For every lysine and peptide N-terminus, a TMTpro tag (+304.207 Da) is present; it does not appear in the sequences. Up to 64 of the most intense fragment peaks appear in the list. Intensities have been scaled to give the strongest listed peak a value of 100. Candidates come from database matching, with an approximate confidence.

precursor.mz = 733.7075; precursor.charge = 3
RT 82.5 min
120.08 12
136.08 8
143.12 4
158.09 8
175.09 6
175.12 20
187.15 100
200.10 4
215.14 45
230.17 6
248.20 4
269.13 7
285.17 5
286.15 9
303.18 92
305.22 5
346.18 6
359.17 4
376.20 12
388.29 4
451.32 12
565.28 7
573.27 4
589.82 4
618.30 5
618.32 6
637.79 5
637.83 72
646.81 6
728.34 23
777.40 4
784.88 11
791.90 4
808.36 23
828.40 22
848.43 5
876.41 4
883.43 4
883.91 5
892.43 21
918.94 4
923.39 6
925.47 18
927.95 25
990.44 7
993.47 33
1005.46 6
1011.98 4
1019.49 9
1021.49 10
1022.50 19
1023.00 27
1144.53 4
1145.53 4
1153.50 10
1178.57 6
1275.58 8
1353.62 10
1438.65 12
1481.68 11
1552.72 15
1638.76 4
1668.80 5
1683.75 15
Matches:
- SSSLMDIREEELEGGSR [probable, 90%]
Formula: C83[13C]7H152N24[15N]2O35S
Share of listed intensity explained: 19%
Backbone bonds with an ion: 6 of 16
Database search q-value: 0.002
Protein match: Alsin (Als2, Q920R0)
Position in protein: 458-474
Species: Mus musculus
Observed mass: 2198.101 Da
Residues the ladder does not order: S1-D6, I7-R8, L12-E13, G14-S16
Assignments:
120.08 12 "?"
136.08 8 "?"
143.12 4 "?"
158.09 8 "y1-NH3"
175.09 6 "?"
175.12 20 "y1"
187.15 100 "?"
200.10 4 "?"
215.14 45 "?"
230.17 6 "?"
248.20 4 "?"
269.13 7 "?"
285.17 5 "?"
286.15 9 "?"
303.18 92 "?"
305.22 5 "whole tag"
346.18 6 "?"
359.17 4 "y4-NH3"
376.20 12 "y4"
388.29 4 "?"
451.32 12 "?"
565.28 7 "?"
573.27 4 "?"
589.82 4 "?"
618.30 5 "?"
618.32 6 "y6"
637.79 5 "?"
637.83 72 "y11(2+)"
646.81 6 "?"
728.34 23 "?"
777.40 4 "?"
784.88 11 "?"
791.90 4 "?"
808.36 23 "?"
828.40 22 "?"
848.43 5 "?"
876.41 4 "y8"
883.43 4 "?"
883.91 5 "?"
892.43 21 "?"
918.94 4 "?"
923.39 6 "?"
925.47 18 "b6"
927.95 25 "?"
990.44 7 "?"
993.47 33 "?"
1005.46 6 "y9"
1011.98 4 "?"
1019.49 9 "?"
1021.49 10 "?"
1022.50 19 "?"
1023.00 27 "?"
1144.53 4 "y10-NH3"
1145.53 4 "y10-NH3 iso1"
1153.50 10 "?"
1178.57 6 "?"
1275.58 8 "?"
1353.62 10 "?"
1438.65 12 "?"
1481.68 11 "?"
1552.72 15 "?"
1638.76 4 "?"
1668.80 5 "?"
1683.75 15 "?"

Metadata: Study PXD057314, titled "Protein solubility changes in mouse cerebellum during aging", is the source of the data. The sample was prepared from Mus musculus. Conditions of this sample: run type: fraction series; material: cerebellum; fraction: 42. Proteolysis was carried out with trypsin. Run on Orbitrap Exploris 480, fragmented with HCD.